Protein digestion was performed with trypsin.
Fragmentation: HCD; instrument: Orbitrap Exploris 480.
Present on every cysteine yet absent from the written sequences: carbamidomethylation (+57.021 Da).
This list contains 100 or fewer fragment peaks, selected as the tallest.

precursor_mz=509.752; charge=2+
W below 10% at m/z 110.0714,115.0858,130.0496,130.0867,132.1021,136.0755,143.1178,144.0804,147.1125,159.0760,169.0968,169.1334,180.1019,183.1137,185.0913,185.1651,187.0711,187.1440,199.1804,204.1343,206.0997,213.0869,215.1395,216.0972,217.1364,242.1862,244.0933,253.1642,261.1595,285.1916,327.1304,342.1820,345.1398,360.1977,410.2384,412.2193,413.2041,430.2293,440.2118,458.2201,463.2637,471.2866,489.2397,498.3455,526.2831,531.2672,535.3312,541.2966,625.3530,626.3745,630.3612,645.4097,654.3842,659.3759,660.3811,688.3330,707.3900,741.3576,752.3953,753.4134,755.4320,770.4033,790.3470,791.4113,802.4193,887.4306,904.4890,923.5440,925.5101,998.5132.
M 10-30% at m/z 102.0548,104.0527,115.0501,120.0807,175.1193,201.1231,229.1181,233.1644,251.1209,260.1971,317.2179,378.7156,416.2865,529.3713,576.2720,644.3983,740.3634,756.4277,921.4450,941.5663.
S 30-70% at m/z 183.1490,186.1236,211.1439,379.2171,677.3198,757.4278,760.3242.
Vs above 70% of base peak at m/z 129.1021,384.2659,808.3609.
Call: PLMTSEGQR (confident)
Molecular formula: C41H71N13O15S
Explained intensity: 26%
Bonds covered: 7 of 8
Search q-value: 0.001
Residues whose order the peaks leave open: G7-Q8
What each peak is: 102.05 imm(E) | 104.05 imm(M) | 175.12 y1 | 183.15 a2 | 211.14 b2 | 342.18 b3 | 360.20 y3 | 489.24 y4 | 576.27 y5 | 677.32 y6 | 790.35 y7-H2O | 808.36 y7 | 921.45 y8